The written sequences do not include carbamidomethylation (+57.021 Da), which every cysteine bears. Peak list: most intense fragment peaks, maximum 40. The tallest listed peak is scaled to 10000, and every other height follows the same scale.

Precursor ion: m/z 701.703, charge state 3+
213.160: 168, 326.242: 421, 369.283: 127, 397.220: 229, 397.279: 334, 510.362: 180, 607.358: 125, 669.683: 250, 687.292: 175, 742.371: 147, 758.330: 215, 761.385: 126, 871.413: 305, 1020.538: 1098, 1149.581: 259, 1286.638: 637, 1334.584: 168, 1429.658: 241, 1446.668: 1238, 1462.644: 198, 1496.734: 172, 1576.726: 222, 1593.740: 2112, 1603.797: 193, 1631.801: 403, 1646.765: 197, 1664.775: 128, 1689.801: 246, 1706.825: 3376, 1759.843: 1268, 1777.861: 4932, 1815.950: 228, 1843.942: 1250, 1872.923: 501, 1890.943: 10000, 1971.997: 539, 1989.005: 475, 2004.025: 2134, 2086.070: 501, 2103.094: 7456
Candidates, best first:
#1 VLLALFCHEPCRPLHQL: confident
Mods: only the fixed ones
Chemical formula: C95H151N27O23S2
Calculated mass: 2102.0918 Da
Intensity explained: 92%
Cleavages seen: 13 of 16
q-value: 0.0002
From protein: Transcription intermediary factor 1-beta (Trim28, Q62318)
Residues: 707-723
Organism: Mus musculus
Cleavage: one end was not made by the enzyme
Residues whose order the peaks leave open: P10-R12, P13-L14
Fragment matches: y3 = 397.220 | y5 = 607.358 | y8 = 1020.538 | y9 = 1149.581 | y10 = 1286.638 | y11 = 1446.668 | y12 = 1593.740 | y13 = 1706.825 | y14 = 1777.861 | y15 = 1890.943 | y16 = 2004.025 | b2 = 213.160 | b3 = 326.242 | b4 = 397.279 | b5 = 510.362 | b12 = 1496.734 | b15 = 1843.942 | b16 = 1971.997 | y12-17 = 1576.726 | y13-17 = 1689.801 | y14-18 = 1759.843 | y15-18 = 1872.923 | a4 = 369.283 | a15 = 1815.950 | parent = 2103.094 | int PCRPLH = 761.385

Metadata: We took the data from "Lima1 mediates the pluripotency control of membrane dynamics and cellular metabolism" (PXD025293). Species of origin: Mus musculus. Experimental condition: treatment: proximity-dependent biotinylation of Lima1 interactors; extract: anti-biotin antibody enrichment of biotinylated peptides. The digesting enzyme was trypsin. The data come from timsTOF Pro. The software merged each recognised isotope cluster into one peak at charge 1.